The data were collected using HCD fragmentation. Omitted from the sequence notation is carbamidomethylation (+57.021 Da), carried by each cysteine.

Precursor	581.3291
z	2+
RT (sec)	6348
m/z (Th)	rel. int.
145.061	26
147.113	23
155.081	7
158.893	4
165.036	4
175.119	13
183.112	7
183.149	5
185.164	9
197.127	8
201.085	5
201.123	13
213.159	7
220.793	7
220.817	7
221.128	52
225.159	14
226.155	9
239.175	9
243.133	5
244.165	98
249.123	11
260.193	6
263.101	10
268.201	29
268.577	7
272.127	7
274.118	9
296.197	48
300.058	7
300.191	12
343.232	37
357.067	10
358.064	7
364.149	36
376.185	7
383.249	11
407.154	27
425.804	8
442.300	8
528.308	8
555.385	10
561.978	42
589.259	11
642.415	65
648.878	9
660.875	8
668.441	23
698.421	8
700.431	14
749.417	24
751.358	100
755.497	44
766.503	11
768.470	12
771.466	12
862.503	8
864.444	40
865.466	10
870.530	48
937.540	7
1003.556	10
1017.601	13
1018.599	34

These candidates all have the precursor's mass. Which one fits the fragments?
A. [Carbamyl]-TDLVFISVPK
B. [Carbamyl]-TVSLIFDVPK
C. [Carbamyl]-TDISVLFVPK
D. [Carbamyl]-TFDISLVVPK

Choice D, [Carbamyl]-TFDISLVVPK. Matched fragment ions of the b and y series: 5 for A, 5 for B, 5 for C and 11 for D.

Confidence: 99%
Ion assignments:
* 244.165 = y2
* 642.415 = y6
* 870.530 = y8
* 296.197 = int. VVP
* 755.497 = y7
* 343.232 = y3
* 407.154 = b3
* 145.061 = b1
* 147.113 = y1
* 1017.601 = y9
* 300.191 = int. SLV
* 589.259 = b5-H2O
* 555.385 = y5
* 226.155 = y2-H2O
* 274.118 = b2-H2O
* 442.300 = y4
* 376.185 = int. FDI